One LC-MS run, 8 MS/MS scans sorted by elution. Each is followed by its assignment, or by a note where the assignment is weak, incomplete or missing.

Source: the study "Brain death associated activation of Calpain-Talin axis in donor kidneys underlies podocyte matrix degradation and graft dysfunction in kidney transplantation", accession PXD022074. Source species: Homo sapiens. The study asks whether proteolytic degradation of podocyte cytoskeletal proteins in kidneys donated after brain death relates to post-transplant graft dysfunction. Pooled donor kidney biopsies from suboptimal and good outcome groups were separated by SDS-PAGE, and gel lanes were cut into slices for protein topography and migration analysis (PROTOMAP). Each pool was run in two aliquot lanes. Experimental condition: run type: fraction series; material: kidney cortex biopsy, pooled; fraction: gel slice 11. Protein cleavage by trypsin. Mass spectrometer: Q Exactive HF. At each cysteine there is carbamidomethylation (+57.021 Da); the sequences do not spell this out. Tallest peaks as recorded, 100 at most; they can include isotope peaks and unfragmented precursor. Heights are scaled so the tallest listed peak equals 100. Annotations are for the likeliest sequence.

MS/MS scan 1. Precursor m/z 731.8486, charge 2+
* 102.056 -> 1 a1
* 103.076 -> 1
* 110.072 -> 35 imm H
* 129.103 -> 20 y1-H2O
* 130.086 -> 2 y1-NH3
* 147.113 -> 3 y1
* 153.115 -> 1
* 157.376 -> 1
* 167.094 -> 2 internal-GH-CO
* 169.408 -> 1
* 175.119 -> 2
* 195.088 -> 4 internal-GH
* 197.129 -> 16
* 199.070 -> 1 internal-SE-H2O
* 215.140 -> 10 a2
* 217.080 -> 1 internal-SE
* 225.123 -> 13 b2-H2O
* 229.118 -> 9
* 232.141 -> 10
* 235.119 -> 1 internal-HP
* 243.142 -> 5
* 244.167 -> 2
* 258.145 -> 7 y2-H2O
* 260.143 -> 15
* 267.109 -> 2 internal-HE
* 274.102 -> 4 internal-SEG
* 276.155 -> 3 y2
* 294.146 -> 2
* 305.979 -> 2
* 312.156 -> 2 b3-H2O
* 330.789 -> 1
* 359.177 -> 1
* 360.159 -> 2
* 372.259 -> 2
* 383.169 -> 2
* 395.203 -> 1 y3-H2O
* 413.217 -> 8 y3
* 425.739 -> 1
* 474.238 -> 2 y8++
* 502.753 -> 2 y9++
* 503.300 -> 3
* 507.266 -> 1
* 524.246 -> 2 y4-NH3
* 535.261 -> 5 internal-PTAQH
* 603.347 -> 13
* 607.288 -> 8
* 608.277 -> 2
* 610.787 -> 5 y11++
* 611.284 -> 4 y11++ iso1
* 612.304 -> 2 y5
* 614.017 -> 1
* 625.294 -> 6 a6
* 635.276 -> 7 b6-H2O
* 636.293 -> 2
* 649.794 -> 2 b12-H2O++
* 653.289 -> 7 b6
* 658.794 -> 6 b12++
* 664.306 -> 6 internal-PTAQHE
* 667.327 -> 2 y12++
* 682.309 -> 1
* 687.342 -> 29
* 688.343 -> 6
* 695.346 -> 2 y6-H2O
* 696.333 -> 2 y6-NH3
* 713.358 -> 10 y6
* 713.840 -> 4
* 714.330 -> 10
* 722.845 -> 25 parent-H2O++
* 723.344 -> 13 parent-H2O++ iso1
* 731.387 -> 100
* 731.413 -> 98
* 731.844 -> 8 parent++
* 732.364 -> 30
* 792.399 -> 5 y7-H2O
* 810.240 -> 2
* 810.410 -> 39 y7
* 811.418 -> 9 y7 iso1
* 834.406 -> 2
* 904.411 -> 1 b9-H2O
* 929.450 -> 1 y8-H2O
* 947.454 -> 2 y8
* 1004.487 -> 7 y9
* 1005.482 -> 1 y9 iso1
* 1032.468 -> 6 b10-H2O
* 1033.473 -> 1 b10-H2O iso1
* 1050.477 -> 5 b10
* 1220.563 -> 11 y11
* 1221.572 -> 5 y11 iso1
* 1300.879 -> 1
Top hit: (ac)-SLSEGHPTAQHEK
Est. probability: 90%
Mods: acetylation on the N-terminus
Monoisotopic mass: 1461.6848 Da
Taxon: Homo sapiens
Observed mass: 1461.683 Da

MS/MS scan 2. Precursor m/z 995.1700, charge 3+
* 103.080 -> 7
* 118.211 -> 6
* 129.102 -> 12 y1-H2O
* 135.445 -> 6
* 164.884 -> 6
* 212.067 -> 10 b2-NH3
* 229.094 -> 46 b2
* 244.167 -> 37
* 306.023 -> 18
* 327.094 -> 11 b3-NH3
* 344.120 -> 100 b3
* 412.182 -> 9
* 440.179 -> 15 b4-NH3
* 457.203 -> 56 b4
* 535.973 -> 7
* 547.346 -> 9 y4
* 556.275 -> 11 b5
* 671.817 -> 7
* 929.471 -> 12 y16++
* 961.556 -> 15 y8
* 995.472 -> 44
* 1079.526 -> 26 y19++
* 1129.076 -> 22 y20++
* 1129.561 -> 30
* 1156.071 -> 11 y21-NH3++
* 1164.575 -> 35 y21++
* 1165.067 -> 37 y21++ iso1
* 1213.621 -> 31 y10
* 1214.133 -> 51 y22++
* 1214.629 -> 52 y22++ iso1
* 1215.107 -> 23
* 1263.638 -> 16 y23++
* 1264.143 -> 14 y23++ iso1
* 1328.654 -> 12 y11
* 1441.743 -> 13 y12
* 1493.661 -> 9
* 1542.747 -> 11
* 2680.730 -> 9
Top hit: NNDLVVAVNGESVETLDHDSVVEMIRK via the M+1 peak
Est. probability: 99%
Mods: none
Monoisotopic mass: 2981.4764 Da
Observed mass: 2982.488 Da (M+1 peak)

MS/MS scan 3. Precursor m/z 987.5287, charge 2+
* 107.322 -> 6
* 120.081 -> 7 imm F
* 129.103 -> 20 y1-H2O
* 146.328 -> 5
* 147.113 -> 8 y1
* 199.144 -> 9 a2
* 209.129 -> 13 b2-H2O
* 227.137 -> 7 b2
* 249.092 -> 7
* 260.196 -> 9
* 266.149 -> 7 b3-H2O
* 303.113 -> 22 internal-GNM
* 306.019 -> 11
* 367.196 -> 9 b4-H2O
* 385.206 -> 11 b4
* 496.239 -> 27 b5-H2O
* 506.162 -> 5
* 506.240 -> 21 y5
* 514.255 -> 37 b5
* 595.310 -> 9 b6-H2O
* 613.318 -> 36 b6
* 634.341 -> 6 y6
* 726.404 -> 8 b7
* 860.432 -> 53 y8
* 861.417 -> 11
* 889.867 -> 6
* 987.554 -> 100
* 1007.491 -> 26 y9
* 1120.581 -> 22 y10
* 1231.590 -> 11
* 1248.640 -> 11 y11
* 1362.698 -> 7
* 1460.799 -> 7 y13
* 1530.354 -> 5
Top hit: (ac)-ALGTEVIQLFPEKGNMGK
Est. probability: 85%
Alternative assignments: another sequence or form - 15%
Mods: acetylation on the N-terminus
Monoisotopic mass: 1973.0292 Da
Taxon: Homo sapiens
Observed mass: 1973.043 Da

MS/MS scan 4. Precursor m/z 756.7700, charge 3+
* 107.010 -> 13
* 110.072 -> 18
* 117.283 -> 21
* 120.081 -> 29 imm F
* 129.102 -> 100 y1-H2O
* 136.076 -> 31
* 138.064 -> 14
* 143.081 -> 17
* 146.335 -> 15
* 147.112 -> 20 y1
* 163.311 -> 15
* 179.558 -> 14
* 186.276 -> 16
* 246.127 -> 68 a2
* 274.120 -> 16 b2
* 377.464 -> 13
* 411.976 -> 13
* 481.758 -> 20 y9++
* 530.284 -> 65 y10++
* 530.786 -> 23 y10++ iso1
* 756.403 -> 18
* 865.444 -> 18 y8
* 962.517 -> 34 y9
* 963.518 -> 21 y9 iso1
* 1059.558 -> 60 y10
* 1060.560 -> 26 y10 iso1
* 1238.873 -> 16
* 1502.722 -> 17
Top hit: CLGNIVVKLPLPPGAFSGLWK via the M+2 peak
Est. probability: 85%
Alternative assignments: another sequence or form - 15%
Mods: only the fixed ones
Monoisotopic mass: 2265.2708 Da
Taxon: Homo sapiens
Observed mass: 2267.288 Da (M+2 peak)

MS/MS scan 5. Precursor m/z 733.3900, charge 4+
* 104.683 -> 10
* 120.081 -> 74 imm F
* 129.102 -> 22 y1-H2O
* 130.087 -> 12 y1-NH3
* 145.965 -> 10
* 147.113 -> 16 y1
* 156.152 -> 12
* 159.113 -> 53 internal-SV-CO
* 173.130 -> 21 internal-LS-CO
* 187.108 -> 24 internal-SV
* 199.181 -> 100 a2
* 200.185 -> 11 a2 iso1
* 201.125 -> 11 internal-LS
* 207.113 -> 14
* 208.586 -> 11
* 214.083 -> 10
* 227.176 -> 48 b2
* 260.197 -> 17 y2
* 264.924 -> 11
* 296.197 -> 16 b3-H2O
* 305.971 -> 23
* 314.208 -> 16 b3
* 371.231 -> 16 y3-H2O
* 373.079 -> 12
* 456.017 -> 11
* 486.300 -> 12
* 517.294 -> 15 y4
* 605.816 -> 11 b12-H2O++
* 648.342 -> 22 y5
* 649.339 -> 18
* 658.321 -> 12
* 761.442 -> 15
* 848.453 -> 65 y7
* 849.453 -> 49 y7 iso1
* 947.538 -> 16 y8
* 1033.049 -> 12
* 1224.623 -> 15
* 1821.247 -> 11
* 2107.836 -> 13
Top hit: ILSVADSNKDGKISFEEFVSLMQELK via the M+3 peak
Est. probability: 85%
Alternative assignments: ILSVADSN(deam)KDGKISFEEFVSLMQELK via the M+2 peak - 5%
Deamidation and a 13C precursor both add about 1 Da.
Mods: none
Monoisotopic mass: 2926.4998 Da
Taxon: Homo sapiens
Observed mass: 2929.531 Da (M+3 peak)

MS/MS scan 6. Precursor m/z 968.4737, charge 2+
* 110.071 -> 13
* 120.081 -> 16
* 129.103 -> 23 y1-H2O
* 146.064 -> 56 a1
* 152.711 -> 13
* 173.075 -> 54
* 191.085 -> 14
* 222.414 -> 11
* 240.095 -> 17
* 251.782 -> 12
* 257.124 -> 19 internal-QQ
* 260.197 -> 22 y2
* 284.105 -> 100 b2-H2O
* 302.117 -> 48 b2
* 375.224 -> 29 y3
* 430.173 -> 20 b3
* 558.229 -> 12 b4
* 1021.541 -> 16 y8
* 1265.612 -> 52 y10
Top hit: (ac)-MQQQLDEYQELLDIK
Est. probability: 85%
Alternative assignments: another sequence or form - 15%
Mods: acetylation on the N-terminus
Monoisotopic mass: 1934.9295 Da
Taxon: Homo sapiens
Observed mass: 1934.933 Da

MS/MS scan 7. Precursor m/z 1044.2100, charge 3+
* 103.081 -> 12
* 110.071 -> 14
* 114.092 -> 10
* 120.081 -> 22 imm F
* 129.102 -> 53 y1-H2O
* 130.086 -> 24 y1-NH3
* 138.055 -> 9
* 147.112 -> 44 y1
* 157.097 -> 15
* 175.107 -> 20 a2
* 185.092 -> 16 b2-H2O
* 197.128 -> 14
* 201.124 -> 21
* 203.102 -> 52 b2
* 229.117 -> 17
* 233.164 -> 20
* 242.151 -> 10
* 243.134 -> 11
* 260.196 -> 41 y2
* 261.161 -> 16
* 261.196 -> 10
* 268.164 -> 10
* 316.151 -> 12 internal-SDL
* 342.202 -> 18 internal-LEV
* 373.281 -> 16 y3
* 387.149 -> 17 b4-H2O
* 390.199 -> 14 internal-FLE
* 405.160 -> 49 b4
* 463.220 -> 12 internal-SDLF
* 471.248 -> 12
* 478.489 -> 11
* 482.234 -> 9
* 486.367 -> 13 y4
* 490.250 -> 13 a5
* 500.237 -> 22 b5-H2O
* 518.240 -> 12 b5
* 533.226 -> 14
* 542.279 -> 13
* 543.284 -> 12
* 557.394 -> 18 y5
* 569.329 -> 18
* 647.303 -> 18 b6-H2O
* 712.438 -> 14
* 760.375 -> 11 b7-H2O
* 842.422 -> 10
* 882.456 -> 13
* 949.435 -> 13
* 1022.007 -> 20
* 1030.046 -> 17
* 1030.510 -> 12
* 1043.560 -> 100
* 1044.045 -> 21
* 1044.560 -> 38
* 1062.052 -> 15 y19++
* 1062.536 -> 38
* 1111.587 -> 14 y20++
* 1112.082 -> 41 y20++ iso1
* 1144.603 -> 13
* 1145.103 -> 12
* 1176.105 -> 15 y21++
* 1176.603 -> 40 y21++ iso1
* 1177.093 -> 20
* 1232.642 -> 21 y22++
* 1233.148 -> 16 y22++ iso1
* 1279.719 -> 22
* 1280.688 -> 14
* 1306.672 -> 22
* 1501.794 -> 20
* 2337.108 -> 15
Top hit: TTSDLFLEVTSATSLQICKDVM(ox)DALILK via the M+2 peak
Est. probability: 55%
Alternative assignments: TTSDLFLEVTSATSLQ(deam)ICKDVM(ox)DALILK via the M+1 peak - 30%
Deamidation and a 13C precursor both add about 1 Da.
Taxon: Homo sapiens
Observed mass: 3129.608 Da (M+2 peak)

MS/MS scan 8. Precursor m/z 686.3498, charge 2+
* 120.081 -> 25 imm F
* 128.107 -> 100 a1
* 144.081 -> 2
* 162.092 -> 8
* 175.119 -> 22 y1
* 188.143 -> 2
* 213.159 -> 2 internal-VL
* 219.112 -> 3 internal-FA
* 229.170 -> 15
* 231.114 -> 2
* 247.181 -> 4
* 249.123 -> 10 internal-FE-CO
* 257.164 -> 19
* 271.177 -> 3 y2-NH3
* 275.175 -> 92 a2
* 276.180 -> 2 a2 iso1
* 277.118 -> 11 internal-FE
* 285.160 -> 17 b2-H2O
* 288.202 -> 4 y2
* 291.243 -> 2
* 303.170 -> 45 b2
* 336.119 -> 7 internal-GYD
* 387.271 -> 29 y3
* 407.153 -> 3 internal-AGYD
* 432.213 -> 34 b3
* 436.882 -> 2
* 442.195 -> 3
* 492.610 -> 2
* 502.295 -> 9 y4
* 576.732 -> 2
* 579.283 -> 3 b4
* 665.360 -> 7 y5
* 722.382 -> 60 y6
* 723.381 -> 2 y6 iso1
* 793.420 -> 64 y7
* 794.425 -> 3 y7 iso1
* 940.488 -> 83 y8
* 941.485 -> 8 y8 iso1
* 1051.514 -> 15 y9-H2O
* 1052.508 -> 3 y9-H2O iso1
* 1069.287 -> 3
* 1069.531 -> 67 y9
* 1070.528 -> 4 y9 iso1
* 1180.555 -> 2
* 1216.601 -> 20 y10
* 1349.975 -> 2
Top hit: (ac)-LFEFAGYDVLR
Est. probability: 80%
Alternative assignments: another sequence or form - 20%
Observed mass: 1370.685 Da